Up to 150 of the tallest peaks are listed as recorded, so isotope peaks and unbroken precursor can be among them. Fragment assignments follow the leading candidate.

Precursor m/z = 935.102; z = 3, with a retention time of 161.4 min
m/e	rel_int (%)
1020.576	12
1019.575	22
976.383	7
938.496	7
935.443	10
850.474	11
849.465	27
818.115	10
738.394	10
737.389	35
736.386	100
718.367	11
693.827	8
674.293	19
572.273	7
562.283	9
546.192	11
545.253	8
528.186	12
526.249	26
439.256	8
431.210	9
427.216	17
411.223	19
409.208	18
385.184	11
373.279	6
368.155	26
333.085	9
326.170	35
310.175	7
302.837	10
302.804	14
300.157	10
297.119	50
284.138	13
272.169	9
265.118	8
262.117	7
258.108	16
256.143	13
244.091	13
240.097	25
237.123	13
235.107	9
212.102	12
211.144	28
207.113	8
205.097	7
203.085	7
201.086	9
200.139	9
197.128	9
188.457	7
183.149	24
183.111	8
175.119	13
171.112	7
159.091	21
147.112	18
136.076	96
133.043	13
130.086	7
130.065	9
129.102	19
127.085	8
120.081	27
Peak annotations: 147.112: y1 +K, 310.175: y2 +Y, 411.223: y3 +T, 526.249: y4 +D, 736.386: y6 +PI, 849.465: y7 +L, 1019.575: y9 +GI, 258.108: b2 +EQ, 546.192: b5 +GAC[+57.0215], 129.102: y1-H2O, 130.086: y1-NH3, 240.097: b2-H2O, 297.119: b3-H2O, 368.155: b4-H2O, 528.186: b5-H2O, 171.112: internal-GI, 183.149: internal-LP-CO, 201.086: internal-AE, 207.113: internal-YA-CO, 211.144: internal-LP, 235.107: internal-YA, 237.123: internal-TY-CO, 244.091: internal-NE, 256.143: internal-PW-CO, 262.117: internal-FN, 265.118: internal-TY, 284.138: internal-PW, 326.170: internal-PID, 427.216: internal-PIDT, 439.256: internal-LPID, 674.293: internal-PWFNE, 120.081: immonium F, 133.043: immonium C(cam), 136.076: immonium Y, 159.091: immonium W, 737.389: y6 isotope, 738.394: y6 2nd isotope, 850.474: y7 isotope, 1020.576: y9 isotope
Proposed sequence: EQGAC[+57.0215]PWFNETTYAEGILPIDTYK
How sure: good
Not ruled out: -
Mods: carbamidomethylation on C5
Monoisotopic mass: 2802.2847 Da
Intensity explained: 76%
Cleavages seen: 9 of 23
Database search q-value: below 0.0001
Species: Proteus mirabilis
Observed mass: 2802.284 Da
Order taken from the database: E1-Q2, G3-C5, P6-E15, G16-I17, P19-I20

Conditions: Species listed for the study: Candida albicans and Proteus mirabilis HI4320. The sample: strain: HI4320; medium: KBM cell culture medium; treatment: none (unconditioned medium); time: 5 h. Peptides were generated by digestion with trypsin. The data come from Q Exactive HF.